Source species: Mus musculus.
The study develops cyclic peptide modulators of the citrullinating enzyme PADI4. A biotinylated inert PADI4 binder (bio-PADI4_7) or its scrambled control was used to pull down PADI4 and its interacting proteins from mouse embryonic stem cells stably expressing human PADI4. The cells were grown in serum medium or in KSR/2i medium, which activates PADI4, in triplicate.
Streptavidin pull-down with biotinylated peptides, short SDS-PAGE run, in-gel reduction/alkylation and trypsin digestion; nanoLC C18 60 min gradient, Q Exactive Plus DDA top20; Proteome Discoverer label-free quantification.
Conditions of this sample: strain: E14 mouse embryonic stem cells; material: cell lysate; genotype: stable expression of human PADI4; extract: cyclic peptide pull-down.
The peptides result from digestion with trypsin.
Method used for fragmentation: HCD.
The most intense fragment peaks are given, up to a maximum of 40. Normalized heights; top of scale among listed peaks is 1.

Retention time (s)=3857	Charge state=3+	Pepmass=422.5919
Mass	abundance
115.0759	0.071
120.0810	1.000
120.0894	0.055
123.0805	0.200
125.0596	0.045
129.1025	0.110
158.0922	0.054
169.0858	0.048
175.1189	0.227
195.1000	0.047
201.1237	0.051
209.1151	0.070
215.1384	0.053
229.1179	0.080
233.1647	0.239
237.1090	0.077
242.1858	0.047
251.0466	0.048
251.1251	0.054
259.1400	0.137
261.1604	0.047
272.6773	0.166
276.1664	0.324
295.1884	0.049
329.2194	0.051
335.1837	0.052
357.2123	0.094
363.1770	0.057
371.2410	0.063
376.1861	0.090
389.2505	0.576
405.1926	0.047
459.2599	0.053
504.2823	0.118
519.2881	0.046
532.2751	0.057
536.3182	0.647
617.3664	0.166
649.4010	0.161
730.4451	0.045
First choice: LKDIFLFITR, very high
Modifications: none
Chemical formula: C62H100N14O14
Precursor mass error: -0.4 ppm
Share of listed intensity explained: 77%
Protein match: Sister chromatid cohesion protein PDS5 homolog A (Pds5a, Q6A026)
Species: Mus musculus
Neutral mass: 1264.754 Da
Peak annotations:
mz,ion
120.08,imm. F
158.09,y1-17
175.12,y1
201.12,internal DI-28
215.14,internal IT
229.12,internal DI
233.16,internal IF-28
242.19,b2
259.14,y2-17
261.16,internal IF
276.17,y2
329.22,a3
357.21,b3
371.24,y3-18
376.19,internal DIF
389.25,y3
504.28,y8-17(2+)
519.29,y4-17
536.32,y4
617.37,b5
649.40,y5
730.45,b6